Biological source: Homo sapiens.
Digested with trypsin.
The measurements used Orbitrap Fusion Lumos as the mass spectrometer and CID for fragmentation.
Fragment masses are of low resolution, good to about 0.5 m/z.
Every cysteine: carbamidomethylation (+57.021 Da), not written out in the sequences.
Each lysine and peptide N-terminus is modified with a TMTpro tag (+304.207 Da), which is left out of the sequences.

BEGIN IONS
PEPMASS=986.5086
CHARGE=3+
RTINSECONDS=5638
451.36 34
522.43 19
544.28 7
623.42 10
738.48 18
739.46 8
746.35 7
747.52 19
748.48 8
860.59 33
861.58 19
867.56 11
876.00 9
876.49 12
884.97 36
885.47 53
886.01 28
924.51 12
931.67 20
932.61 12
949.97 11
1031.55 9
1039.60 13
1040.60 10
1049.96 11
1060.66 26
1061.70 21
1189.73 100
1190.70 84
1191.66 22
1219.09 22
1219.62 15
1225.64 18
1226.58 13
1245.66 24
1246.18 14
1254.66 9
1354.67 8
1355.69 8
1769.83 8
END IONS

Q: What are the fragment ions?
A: y1 +K at 451.36 | y2 +A at 522.43 | y3 +T at 623.42 | y4 +D at 738.48 | y5 +E at 867.56 | y6 +G at 924.51 | y7 +D at 1039.60 | y9 +GE at 1225.64 | y10 +E at 1354.67 | y14(2+) at 884.97 | y17(2+) +AEE at 1049.96 | y20(2+) +LLL at 1219.62 | b4 at 747.52 | b5 +L at 860.59 | b6 +A at 931.67 | b7 +E at 1060.66 | b8 +E at 1189.73 | b11(2+) +PGF at 746.35 | y14-H2O(2+) at 876.00 | y4+i at 739.46 | b4+i at 748.48 | b5+i at 861.58 | b6+i at 932.61 | y7+i at 1040.60 | b7+i at 1061.70 | b8+i at 1190.70 | y9+i at 1226.58 | y10+i at 1355.69

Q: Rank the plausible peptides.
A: SELLLAEEPGFLEGEDGEDTAK
Probability correct: 99%

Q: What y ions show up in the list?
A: y1, y2, y3, y4, y5, y6, y7, y9, y10, y14, y17 and y20.

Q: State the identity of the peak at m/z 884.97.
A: That peak, m/z 884.97, is y14(2+): the last 14 residues (PGFLEGEDGEDTAK), charge 2+.

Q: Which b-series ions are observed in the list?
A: b4, b5, b6, b7, b8 and b11.